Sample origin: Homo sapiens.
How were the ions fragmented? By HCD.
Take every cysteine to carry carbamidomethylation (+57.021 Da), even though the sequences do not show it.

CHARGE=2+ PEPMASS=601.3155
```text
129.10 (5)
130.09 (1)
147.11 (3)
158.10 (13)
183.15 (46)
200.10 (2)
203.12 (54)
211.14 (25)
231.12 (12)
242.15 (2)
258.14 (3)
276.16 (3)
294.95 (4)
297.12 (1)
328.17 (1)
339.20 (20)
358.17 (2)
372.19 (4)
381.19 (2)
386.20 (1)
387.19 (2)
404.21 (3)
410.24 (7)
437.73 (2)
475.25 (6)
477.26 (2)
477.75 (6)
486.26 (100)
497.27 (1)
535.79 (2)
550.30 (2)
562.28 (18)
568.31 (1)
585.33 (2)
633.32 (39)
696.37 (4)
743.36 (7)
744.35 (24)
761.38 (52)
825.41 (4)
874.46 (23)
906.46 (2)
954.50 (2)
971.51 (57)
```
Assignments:
mz,ion
147.11,y1
276.16,y2
404.21,y3
475.25,y4
562.28,y5
633.32,y6
761.38,y7
381.19,y7++
874.46,y8
437.73,y8++
971.51,y9
486.26,y9++
535.79,y10++
231.12,b2
328.17,b3
129.10,y1-H2O
130.09,y1-NH3
258.14,y2-H2O
386.20,y3-H2O
387.19,y3-NH3
743.36,y7-H2O
744.35,y7-NH3
372.19,y7-H2O++
477.26,y9-H2O++
477.75,y9-NH3++
203.12,a2
183.15,internal-PL-CO
200.10,internal-QA
211.14,internal-PL
242.15,internal-LQ
339.20,internal-PLQ
358.17,internal-QASA
410.24,internal-PLQA
497.27,internal-PLQAS
568.31,internal-PLQASA
Proposed peptide: MVPLQASAQEK - confident
Modifications: none
Calculated mass: 1200.6173 Da
Bond coverage: 10 of 10
Source protein: Solute carrier family 22 member 6 (SLC22A6, Q4U2R8)
Species: Homo sapiens
Precursor neutral mass: 1200.616 Da